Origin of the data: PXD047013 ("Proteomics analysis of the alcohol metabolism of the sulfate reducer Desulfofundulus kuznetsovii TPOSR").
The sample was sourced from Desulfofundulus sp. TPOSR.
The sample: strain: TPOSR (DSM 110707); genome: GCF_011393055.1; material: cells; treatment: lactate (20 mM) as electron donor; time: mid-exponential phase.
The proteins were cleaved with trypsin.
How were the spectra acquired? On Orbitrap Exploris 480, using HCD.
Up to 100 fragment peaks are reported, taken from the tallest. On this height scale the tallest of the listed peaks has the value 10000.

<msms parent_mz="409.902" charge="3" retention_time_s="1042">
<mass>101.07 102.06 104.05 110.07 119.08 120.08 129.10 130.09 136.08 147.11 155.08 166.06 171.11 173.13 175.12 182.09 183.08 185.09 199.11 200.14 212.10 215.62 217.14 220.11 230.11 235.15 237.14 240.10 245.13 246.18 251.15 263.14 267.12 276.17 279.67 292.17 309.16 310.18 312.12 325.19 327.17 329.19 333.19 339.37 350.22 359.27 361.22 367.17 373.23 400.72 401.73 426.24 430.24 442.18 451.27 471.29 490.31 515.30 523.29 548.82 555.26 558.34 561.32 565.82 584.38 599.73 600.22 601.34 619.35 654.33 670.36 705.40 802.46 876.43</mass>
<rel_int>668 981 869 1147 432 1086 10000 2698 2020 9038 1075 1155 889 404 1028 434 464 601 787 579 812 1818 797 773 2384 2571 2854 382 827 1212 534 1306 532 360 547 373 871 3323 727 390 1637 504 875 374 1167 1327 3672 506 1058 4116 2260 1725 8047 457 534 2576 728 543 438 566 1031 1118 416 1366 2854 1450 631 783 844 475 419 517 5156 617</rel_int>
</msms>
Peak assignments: 175.12 is y1 +R, 333.19 is y3 +TG, 430.24 is y4 +P, 215.62 is y4²⁺, 558.34 is y5 +K, 279.67 is y5²⁺, 705.40 is y6 +F, 802.46 is y7 +P, 401.73 is y7²⁺, 451.27 is y8²⁺ +V, 515.30 is y9²⁺ +Q, 565.82 is y10²⁺ +T, 199.11 is b2 +PT, 327.17 is b3 +Q, 426.24 is b4 +V, 523.29 is b5 +P, 670.36 is b6 +F, 309.16 is b3-H2O, 171.11 is a2, 325.19 is QVP internal, 329.19 is TQV internal, 373.23 is PFK internal, 101.07 is immonium Q, 120.08 is immonium F
Match: PTQVPFKPTGR (confidence 0.99)
Elemental formula: C56H90N16O15 | Monoisotopic mass: 1226.6772 Da | Matched intensity: 31% | Specificity: one end was not made by the enzyme | Residues whose order the peaks leave open: T9-G10